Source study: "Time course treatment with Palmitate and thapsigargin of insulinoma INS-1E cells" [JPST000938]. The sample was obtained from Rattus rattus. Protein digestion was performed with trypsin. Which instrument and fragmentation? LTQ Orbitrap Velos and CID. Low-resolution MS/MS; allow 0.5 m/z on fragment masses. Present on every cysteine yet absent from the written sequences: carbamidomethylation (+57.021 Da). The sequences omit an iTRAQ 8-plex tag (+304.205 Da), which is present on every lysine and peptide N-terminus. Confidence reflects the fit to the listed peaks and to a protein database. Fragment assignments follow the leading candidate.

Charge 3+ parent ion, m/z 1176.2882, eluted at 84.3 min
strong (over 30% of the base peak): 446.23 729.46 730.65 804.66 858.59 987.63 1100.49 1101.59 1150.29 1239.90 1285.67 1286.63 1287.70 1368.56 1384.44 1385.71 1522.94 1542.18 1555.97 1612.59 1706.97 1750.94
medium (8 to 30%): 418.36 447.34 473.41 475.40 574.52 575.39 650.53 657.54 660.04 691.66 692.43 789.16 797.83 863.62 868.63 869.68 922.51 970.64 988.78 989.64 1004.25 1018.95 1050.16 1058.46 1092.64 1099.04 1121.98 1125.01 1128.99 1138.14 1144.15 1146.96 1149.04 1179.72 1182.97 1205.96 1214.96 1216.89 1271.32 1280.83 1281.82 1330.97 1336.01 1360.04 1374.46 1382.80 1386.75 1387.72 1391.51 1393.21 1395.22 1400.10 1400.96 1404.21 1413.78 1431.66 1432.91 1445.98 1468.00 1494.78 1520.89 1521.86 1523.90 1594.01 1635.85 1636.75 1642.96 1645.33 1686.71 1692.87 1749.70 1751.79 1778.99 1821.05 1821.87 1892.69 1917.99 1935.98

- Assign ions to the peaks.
  y4 = 446.23, y7 +PAD = 729.46, y8 +E = 858.59, y9 +E = 987.63, y10 +I = 1100.49, y12 +NA = 1285.67, y13 +V = 1384.44, y14 +H = 1521.86, y15 +N = 1635.85, y16 +N = 1749.70, y17 +A = 1821.05, y26²⁺ = 1404.21, b1 +L = 418.36, b2 +G = 475.40, b3 +V = 574.52, b5 +M(ox)F = 868.63, b9 = 1280.83, b11 +TL = 1494.78, b12 +V = 1594.01, b13 +L = 1706.97, b18²⁺ = 1121.98, b23²⁺ = 1400.10, y7 isotope = 730.65, b5 isotope = 869.68, y9 isotope = 988.78, y15 isotope = 1636.75, y17 isotope = 1821.87

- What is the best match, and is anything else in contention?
  LGVM(ox)FPSLDTLVLANNHVNAIEEPADSLAR (confidence 99%)

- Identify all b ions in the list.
  b1, b2, b3, b5, b9, b11, b12, b13, b18 and b23.

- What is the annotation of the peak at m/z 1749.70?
  The peak at m/z 1749.70 is y16: the last 16 residues (NNHVNAIEEPADSLAR), charge 1+.

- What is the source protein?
  Tubulin-specific chaperone cofactor E-like protein (Tbcel, Q5PQJ7, Rattus norvegicus), residues 195 to 224.

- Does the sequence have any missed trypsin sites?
  The peptide contains none.